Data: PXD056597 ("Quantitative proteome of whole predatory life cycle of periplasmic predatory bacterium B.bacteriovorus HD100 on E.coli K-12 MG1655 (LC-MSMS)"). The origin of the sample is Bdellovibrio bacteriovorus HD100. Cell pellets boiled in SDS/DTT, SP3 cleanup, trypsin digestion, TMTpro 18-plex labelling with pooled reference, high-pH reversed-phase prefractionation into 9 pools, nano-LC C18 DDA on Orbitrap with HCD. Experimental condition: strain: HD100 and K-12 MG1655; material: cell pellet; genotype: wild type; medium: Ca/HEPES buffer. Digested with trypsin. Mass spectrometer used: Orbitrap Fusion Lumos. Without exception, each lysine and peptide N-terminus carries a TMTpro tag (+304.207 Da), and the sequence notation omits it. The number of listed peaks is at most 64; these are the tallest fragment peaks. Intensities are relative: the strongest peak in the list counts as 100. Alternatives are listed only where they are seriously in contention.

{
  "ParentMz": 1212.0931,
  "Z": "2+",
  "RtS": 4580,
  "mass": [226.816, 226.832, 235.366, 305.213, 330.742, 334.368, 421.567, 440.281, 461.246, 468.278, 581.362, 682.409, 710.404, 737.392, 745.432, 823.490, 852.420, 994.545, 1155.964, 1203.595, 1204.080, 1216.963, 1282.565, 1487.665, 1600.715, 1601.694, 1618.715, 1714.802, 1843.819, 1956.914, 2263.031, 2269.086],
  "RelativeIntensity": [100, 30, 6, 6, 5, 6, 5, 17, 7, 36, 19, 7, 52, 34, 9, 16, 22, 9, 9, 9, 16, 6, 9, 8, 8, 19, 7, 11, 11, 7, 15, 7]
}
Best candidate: YLEINGFNSNDDYINTAR (0.99)
Mods: only the fixed ones
Molecular formula: C100[13C]7H160N26[15N]2O36
Theoretical neutral mass: 2422.1726 Da
Backbone bonds with an ion: 9 of 17
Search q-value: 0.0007
Species: Bdellovibrio bacteriovorus
Observed mass: 2422.172 Da
Stretches of unproven order: N5-G6, N8-D11, Y13-I14, N15-R18
Explained peaks: 710.404 b3 | 468.278 b1 | 737.392 y6 | 852.420 y7 | 581.362 b2 | 440.281 a1 | 823.490 b4 | 1282.565 y11 | 994.545 b6 | 682.409 a3 | 461.246 y4 | 305.213 tag ion